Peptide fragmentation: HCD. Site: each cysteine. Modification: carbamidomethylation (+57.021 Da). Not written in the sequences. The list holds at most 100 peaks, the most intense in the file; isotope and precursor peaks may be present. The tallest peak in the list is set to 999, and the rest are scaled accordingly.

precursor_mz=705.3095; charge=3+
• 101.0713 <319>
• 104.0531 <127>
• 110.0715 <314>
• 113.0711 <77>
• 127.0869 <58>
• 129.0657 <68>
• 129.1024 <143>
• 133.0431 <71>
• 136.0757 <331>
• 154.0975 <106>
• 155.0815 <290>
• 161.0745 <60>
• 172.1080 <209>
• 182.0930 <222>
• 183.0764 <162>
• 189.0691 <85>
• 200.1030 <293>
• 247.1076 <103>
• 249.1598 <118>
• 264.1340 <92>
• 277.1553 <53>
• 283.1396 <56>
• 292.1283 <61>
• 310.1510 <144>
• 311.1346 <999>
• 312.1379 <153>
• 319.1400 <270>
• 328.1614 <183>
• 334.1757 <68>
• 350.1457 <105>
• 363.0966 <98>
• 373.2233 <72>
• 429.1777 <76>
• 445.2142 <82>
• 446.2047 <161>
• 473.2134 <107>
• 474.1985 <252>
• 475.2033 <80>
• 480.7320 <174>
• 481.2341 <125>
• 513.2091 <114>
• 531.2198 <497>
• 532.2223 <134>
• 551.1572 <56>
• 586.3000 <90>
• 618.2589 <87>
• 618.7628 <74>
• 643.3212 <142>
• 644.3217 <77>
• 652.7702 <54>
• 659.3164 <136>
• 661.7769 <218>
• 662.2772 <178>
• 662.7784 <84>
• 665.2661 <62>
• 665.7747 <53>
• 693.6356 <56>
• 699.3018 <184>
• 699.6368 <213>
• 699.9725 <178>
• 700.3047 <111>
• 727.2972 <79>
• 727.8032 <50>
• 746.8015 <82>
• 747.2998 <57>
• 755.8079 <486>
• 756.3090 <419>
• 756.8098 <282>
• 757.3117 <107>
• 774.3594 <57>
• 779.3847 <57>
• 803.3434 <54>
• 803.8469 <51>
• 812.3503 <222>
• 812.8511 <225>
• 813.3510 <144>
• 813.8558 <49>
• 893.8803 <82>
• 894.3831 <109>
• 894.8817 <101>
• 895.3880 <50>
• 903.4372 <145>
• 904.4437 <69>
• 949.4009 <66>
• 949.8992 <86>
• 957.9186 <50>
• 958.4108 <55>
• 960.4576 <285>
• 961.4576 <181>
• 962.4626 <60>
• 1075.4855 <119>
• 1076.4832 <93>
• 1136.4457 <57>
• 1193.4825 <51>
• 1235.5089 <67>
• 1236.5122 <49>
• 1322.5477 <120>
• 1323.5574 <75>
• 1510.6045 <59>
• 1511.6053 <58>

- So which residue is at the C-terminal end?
  Tyrosine (Y).

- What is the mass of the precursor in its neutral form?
  It comes to 2112.907 Da, via (m/z − 1.00728) × 3.

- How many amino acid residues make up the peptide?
  It has 18 residues.

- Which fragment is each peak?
  319.1400 y2 +HY, 531.2198 y4 +PD, 659.3164 y5 +K, 903.4372 y7 +PF, 960.4576 y8 +G, 480.7320 y8²⁺, 1075.4855 y9 +D, 1235.5089 y10 +C, 618.2589 y10²⁺, 1322.5477 y11 +S, 661.7769 y11²⁺, 727.2972 y12²⁺ +M, 1510.6045 y13 +G, 755.8079 y13²⁺, 812.3503 y14²⁺ +L, 893.8803 y15²⁺ +Y, 957.9186 y16²⁺ +Q, 200.1030 b2 +QA, 328.1614 b3 +Q, 513.2091 y4-H2O, 652.7702 y11-H2O²⁺, 746.8015 y13-H2O²⁺, 803.3434 y14-H2O²⁺, 949.4009 y16-NH3²⁺, 182.0930 b2-H2O, 183.0764 b2-NH3, 310.1510 b3-H2O, 311.1346 b3-NH3, 473.2134 b4-H2O, 474.1985 b4-NH3, 586.3000 b5-H2O, 643.3212 b6-H2O, 774.3594 b7-H2O, 1136.4457 b10-H2O, 101.0713 a1, 172.1080 a2, 699.3018 parent-H2O³⁺, 127.0869 internal GP-CO, 155.0815 internal GP, 161.0745 internal GM-CO, 189.0691 internal GM, 249.1598 internal YL-CO, 264.1340 internal QY-CO, 277.1553 internal YL, 292.1283 internal QY, 334.1757 internal YLG, 350.1457 internal PDH, 363.0966 internal SCD, 373.2233 internal PFK, 104.0531 imm(M), 110.0715 imm(H), 133.0431 imm(C(cam)), 136.0757 imm(Y), 312.1379 b3-NH3 isotope, 475.2033 b4-NH3 isotope, 481.2341 y8²⁺ isotope, 532.2223 y4 isotope, 618.7628 y10²⁺ isotope, 644.3217 b6-H2O isotope, 662.2772 y11²⁺ isotope, 662.7784 y11²⁺ 2nd isotope, 699.6368 parent-H2O³⁺ isotope, 699.9725 parent-H2O³⁺ 2nd isotope, 700.3047 parent-H2O³⁺ 3rd isotope, 727.8032 y12²⁺ isotope, 747.2998 y13-H2O²⁺ isotope, 756.3090 y13²⁺ isotope, 756.8098 y13²⁺ 2nd isotope, 757.3117 y13²⁺ 3rd isotope, 803.8469 y14-H2O²⁺ isotope, 812.8511 y14²⁺ isotope, 813.3510 y14²⁺ 2nd isotope, 813.8558 y14²⁺ 3rd isotope, 894.3831 y15²⁺ isotope, 894.8817 y15²⁺ 2nd isotope, 895.3880 y15²⁺ 3rd isotope, 904.4437 y7 isotope, 949.8992 y16-NH3²⁺ isotope, 961.4576 y8 isotope, 962.4626 y8 2nd isotope, 1076.4832 y9 isotope, 1236.5122 y10 isotope, 1323.5574 y11 isotope, 1511.6053 y13 isotope

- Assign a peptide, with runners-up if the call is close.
  QAQYLGMSCDGPFKPDHY
Estimated confidence: almost certain, 99%

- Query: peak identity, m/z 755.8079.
  For m/z 755.8079, the assignment is y13²⁺: the last 13 residues (GMSCDGPFKPDHY), charge 2+.

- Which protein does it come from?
  Adenosylhomocysteinase (AHCY, P23526), residues 413 to 430.

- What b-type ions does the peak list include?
  b2 and b3.

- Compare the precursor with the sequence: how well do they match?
  Calculation gives m/z 705.3084, hence an error of +1.6 ppm.